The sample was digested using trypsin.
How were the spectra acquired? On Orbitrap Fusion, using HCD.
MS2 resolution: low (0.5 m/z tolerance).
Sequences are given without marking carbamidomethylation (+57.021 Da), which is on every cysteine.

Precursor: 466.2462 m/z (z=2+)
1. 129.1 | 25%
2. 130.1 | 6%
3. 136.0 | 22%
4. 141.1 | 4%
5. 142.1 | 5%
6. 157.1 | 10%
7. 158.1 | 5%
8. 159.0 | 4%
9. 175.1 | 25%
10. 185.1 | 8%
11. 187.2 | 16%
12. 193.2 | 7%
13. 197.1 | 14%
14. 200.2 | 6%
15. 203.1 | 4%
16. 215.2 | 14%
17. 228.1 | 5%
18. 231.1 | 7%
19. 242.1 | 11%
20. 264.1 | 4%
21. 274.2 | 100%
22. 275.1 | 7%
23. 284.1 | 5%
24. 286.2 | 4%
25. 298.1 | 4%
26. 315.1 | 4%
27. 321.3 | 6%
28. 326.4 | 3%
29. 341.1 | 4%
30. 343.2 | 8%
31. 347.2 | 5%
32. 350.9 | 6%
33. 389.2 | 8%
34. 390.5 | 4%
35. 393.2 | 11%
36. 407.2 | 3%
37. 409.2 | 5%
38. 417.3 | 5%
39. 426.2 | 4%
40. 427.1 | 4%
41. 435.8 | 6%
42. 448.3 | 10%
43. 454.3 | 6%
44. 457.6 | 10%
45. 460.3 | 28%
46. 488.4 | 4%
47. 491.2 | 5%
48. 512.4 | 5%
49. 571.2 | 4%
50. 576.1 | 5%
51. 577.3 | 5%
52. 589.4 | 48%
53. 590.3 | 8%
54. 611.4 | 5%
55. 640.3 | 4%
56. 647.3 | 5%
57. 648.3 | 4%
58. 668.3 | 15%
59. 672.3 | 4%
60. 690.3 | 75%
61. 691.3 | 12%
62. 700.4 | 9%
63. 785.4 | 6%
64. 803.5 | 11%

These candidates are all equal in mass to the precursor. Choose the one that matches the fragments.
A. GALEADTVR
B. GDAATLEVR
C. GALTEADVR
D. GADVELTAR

It's C: GALTEADVR. Matched ions (b and y): 6 for A, 3 for B, 11 for C and 8 for D.

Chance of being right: 99%
Peak annotations:
274.2 → y2
690.3 → y6
589.4 → y5
460.3 → y4
129.1 → b2
175.1 → y1
691.3 → y6 iso1
393.2 → y7-H2O²⁺
803.5 → y7
242.1 → b3
457.6 → prec-H2O²⁺
157.1 → y1-H2O
389.2 → y3
590.3 → y5 iso1
343.2 → b4
454.3 → b5-H2O
785.4 → y7-H2O
640.3 → b7-H2O
571.2 → y5-H2O
672.3 → y6-H2O